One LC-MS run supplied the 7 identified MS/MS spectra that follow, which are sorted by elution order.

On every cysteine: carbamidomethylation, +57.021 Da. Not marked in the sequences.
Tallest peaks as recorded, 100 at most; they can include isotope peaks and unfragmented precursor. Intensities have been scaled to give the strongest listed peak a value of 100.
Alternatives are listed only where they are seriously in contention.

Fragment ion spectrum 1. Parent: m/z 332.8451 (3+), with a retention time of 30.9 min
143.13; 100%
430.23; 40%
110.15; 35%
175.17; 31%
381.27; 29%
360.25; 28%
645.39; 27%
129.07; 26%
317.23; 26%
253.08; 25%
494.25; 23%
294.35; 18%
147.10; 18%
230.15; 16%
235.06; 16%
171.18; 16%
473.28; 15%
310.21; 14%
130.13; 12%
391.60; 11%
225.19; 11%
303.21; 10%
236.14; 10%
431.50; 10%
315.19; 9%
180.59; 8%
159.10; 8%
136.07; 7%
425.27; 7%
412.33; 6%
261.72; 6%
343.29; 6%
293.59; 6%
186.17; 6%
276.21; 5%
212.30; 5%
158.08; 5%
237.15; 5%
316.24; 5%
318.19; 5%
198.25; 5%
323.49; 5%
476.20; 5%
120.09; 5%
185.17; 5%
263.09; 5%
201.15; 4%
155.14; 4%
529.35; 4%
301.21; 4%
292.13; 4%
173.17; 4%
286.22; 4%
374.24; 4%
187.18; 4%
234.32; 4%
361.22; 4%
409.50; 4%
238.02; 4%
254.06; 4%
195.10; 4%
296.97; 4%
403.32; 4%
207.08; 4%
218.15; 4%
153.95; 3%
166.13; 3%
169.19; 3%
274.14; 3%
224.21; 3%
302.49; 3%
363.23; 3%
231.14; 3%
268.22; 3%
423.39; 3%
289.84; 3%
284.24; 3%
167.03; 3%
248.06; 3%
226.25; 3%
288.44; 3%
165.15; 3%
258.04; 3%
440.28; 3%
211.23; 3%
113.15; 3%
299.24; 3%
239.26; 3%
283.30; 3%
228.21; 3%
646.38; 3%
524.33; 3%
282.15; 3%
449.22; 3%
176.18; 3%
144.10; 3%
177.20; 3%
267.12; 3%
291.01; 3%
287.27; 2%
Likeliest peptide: VDHGDIGKR, probability 0.99
Matched intensity: 20% | Bond coverage: 6 of 8 | Order not shown by the fragments: V1-D2, G4-D5
Peak assignments:
immonium H: 110.15
y1: 175.17
y2: 303.21
b6-H2O++: 310.21
y3: 360.25
y3 13C: 361.22
y7++: 391.60
y4: 473.28
y6: 645.39
y6 13C: 646.38

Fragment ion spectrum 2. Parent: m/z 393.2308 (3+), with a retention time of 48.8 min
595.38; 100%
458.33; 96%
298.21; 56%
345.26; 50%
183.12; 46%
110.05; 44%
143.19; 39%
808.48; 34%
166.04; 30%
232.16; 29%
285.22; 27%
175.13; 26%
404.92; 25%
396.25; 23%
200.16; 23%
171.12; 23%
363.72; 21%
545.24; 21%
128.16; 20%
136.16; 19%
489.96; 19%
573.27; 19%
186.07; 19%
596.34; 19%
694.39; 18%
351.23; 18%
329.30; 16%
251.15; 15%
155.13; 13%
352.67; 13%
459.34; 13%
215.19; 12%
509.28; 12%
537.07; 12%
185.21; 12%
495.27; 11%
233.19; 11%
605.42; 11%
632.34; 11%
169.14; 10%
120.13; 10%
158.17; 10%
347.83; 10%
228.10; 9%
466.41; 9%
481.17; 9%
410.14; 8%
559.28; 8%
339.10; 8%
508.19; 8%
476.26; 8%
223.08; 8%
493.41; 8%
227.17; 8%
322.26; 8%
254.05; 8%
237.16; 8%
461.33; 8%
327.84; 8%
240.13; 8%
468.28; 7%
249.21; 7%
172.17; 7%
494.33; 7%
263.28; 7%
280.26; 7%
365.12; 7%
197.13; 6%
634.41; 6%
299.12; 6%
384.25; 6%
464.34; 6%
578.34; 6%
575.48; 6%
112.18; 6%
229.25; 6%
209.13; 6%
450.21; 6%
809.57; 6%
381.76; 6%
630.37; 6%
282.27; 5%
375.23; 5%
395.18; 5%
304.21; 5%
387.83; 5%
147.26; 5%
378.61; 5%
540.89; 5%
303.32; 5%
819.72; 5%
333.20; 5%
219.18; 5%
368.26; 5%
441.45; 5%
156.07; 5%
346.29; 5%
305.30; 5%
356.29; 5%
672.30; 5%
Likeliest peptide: AQGLNVHLIGR, probability 0.99
Matched intensity: 44% | Bond coverage: 9 of 10 | Order not shown by the fragments: A1-Q2
Peak assignments:
immonium H: 110.05
y1: 175.13
b2-NH3: 183.12
b2: 200.16
y2: 232.16
b3-NH3: 240.13
y5++: 298.21
y3: 345.26
y6++: 347.83
y7++: 404.92
y4: 458.33
y4 13C: 459.34
y8++: 461.33
y9++: 489.96
y5: 595.38
y5 13C: 596.34
y6: 694.39
y7: 808.48
y7 13C: 809.57

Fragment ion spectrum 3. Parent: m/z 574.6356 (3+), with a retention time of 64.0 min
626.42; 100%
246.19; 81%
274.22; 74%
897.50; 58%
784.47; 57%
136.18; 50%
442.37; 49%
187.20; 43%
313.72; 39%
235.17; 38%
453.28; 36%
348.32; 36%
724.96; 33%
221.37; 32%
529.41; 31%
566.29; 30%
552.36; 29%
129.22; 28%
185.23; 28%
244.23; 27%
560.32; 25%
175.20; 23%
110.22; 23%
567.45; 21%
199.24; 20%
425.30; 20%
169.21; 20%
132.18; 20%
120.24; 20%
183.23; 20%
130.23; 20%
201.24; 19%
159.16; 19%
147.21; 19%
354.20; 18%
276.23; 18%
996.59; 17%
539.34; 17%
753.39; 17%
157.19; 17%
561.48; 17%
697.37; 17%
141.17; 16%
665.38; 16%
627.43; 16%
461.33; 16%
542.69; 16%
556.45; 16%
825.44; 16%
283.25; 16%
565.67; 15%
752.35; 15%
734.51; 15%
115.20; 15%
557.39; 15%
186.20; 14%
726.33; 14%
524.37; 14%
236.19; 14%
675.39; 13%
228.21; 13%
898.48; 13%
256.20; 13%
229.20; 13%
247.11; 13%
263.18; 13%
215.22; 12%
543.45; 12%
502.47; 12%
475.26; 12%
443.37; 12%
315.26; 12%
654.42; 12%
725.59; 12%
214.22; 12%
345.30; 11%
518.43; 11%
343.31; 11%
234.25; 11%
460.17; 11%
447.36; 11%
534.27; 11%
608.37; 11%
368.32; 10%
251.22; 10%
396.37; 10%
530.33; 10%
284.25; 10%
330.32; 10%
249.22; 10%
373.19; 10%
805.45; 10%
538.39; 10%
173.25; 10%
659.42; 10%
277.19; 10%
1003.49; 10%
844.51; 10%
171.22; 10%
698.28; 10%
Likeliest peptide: SWVSEHVLSAPSPAVR, probability 0.99
Matched intensity: 42% | Bond coverage: 10 of 15 | Order not shown by the fragments: S1-V3, S4-H6, A14-V15
Peak assignments:
immonium H: 110.22
y1-H2O: 157.19
immonium W: 159.16
y1: 175.20
b3++: 187.20
a2: 246.19
b2-H2O or y2-H2O: 256.20
y2 or b2: 274.22
y6++: 313.72
y3: 345.30
b3: 373.19
y4-NH3: 425.30
y4: 442.37
y4 13C: 443.37
y5: 529.41
y5 13C: 530.33
y6-H2O: 608.37
y6: 626.42
y6 13C: 627.43
y13++: 675.39
y7: 697.37
y7 13C: 698.28
y14++ or b14++: 724.96
b6: 726.33
y8: 784.47
b7: 825.44
y9: 897.50
y9 13C: 898.48
y10: 996.59

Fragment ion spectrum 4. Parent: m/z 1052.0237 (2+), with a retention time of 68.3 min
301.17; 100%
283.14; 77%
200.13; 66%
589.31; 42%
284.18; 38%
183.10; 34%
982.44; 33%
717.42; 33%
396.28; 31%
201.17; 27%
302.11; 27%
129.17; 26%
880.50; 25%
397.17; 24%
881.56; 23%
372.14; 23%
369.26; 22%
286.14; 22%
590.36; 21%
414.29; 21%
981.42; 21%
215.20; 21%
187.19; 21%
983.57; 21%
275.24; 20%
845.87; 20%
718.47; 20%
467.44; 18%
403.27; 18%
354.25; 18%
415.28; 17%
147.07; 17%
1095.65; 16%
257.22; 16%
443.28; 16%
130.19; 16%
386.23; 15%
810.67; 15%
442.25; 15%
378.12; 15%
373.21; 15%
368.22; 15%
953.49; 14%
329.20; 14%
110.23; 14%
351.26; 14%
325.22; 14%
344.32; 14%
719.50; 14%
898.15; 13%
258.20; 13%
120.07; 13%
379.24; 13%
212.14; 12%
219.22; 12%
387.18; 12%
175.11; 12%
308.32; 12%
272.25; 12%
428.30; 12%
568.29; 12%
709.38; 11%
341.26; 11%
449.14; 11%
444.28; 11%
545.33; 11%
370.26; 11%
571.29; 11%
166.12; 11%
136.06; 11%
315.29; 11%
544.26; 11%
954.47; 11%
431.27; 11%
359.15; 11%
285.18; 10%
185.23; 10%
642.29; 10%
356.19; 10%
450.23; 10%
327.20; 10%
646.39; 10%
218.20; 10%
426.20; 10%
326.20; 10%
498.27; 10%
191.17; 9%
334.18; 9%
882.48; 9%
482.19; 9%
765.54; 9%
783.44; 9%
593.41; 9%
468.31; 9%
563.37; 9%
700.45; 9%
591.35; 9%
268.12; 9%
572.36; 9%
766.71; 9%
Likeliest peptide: AQTIAFDDFITYKGEQGAK, probability 0.99
Matched intensity: 36% | Bond coverage: 10 of 18 | Order not shown by the fragments: A1-Q2, A5-T11, G14-E15
Peak assignments:
immonium F: 120.07
y1-H2O: 129.17
immonium Y: 136.06
y1: 147.07
b2-NH3: 183.10
b2: 200.13
y2: 218.20
y3-H2O: 257.22
y3: 275.24
b3-H2O: 283.14
b3: 301.17
a4 or y4-NH3: 386.23
b4-H2O: 396.28
y4: 403.27
b4: 414.29
y6-H2O: 571.29
y6: 589.31
y6 13C: 590.36
y7: 717.42
y7 13C: 718.47
y8: 880.50

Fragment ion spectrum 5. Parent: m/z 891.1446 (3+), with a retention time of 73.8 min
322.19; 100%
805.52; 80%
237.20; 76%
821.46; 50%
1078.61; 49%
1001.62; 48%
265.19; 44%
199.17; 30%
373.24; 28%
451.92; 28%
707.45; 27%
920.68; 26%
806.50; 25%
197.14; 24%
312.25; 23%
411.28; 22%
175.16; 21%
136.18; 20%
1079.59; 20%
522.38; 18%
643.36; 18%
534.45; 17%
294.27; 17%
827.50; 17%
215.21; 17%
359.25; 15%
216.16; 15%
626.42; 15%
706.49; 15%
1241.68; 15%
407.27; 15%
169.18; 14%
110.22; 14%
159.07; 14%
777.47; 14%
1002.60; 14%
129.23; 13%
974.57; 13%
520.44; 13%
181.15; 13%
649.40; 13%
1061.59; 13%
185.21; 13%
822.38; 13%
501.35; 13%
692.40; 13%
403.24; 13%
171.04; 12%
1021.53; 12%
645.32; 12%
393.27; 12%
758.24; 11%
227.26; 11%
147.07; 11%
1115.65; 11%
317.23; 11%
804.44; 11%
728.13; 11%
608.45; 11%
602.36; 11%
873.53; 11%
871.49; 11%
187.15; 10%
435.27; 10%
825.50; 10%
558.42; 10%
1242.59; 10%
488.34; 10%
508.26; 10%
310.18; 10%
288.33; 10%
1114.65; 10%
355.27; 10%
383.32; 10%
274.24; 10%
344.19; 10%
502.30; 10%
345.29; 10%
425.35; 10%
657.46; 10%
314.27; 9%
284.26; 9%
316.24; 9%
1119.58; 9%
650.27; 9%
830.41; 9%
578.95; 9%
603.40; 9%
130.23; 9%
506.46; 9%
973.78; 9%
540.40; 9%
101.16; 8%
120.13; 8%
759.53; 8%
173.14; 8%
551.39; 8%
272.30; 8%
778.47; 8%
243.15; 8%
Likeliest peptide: IIAHVDGVPVLTSQYGTVNGQYALR, probability 0.99
Matched intensity: 40% | Bond coverage: 19 of 24 | Order not shown by the fragments: A3-H4, P9-V10, S13-Q14, G20-Q21
Peak assignments:
immonium H: 110.22
immonium Y: 136.18
y1: 175.16
a2: 199.17
b2: 227.26
y2: 288.33
y3: 359.25
b8++: 403.24
b4: 435.27
b10++: 501.35
y4: 522.38
b5: 534.45
b12++: 608.45
b6: 649.40
b7: 706.49
y6: 707.45
a8: 777.47
y7-NH3: 804.44
b8: 805.52
b8 13C: 806.50
y7: 821.46
y7 13C: 822.38
y8: 920.68
b10: 1001.62
b10 13C: 1002.60
y9: 1021.53
y10-NH3: 1061.59
y10: 1078.61
y10 13C: 1079.59
b11: 1114.65
y11: 1241.68
y11 13C: 1242.59

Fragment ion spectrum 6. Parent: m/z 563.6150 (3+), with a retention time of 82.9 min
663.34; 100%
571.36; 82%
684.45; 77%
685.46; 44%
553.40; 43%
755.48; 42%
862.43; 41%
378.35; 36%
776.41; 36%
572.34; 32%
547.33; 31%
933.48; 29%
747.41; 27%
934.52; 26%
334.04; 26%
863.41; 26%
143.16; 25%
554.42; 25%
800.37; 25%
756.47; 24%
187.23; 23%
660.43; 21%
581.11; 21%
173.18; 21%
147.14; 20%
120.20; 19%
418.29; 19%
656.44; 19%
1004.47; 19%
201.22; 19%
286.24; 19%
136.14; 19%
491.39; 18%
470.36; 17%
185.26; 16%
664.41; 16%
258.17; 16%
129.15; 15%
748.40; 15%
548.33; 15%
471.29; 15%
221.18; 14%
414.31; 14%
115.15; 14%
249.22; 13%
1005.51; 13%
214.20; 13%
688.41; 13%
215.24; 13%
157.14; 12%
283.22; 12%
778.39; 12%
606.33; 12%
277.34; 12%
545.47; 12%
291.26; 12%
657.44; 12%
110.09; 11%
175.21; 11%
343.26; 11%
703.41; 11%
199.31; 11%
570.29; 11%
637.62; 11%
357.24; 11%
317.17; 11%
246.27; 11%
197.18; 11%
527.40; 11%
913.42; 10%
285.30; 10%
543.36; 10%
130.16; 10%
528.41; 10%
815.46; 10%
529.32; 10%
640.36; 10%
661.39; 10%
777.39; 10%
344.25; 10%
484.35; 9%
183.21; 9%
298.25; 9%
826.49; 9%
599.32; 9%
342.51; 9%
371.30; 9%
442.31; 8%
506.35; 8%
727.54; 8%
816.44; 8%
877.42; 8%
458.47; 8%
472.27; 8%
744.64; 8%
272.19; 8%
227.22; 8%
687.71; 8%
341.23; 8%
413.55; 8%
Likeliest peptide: AAAAEGVDDLLGDLSSGK, probability 0.99
Matched intensity: 23% | Bond coverage: 12 of 17 | Order not shown by the fragments: A4-E5, G6-V7, S16-G17
Peak assignments:
a2: 115.15
y1-H2O: 129.15
y1: 147.14
b3: 214.20
y3: 291.26
y4: 378.35
b5: 414.31
y5: 491.39
b7: 570.29
y6: 606.33
b14++: 656.44
y7: 663.34
y7 13C: 664.41
y8: 776.41
y8 13C: 777.39
b9: 800.37
b10: 913.42
y10: 1004.47
y10 13C: 1005.51

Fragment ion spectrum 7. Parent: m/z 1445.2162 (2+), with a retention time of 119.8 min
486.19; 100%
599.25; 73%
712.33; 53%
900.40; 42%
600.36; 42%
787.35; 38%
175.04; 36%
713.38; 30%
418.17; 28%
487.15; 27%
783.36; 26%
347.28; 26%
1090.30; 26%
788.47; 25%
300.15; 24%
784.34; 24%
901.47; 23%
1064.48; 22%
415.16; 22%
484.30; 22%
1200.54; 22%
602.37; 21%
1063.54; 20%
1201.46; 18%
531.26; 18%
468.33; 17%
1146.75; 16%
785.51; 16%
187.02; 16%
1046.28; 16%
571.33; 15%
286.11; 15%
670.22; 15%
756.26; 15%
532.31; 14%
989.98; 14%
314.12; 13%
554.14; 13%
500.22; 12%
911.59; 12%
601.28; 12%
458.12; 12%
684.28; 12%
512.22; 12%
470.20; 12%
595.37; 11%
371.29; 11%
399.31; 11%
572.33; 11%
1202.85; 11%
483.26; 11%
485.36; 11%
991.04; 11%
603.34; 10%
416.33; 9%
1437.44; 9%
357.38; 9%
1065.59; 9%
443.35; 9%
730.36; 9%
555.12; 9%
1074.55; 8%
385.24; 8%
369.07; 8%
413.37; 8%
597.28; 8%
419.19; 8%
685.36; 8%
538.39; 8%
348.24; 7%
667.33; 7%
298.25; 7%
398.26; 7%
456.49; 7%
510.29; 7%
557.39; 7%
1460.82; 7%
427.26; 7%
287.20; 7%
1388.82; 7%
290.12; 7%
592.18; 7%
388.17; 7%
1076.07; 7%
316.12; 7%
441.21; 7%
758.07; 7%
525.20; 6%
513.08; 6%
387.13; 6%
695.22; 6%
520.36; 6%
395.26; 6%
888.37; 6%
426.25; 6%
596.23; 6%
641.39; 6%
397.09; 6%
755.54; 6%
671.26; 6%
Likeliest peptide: DAVEALLAQYGLADCVHYLGQALAGDR, probability 0.99
Matched intensity: 51% | Bond coverage: 19 of 26 | Order not shown by the fragments: D1-A2, G11-V16, A24-G25
Peak assignments:
y1: 175.04
b2: 187.02
b3: 286.11
y2: 290.12
a4: 387.13
b4-H2O: 397.09
b4: 415.16
y4: 418.17
y4 13C: 419.19
a5: 458.12
b5: 486.19
b5 13C: 487.15
y5: 531.26
a6: 571.33
b6: 599.25
y6: 602.37
y6 13C: 603.34
a7: 684.28
b7: 712.33
b7 13C: 713.38
y7: 730.36
a8: 755.54
b8: 783.36
y8: 787.35
y8 13C: 788.47
y9: 900.40
y9 13C: 901.47
y18++: 989.98
y10: 1063.54
b10: 1074.55
y11: 1200.54
y11 13C: 1201.46
y22++: 1202.85

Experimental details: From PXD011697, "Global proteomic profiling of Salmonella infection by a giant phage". Proteins were cut into peptides with trypsin. Mass spectrometer used: Orbitrap Fusion Lumos. Fragments were measured at unit resolution, so match them within 0.5 m/z.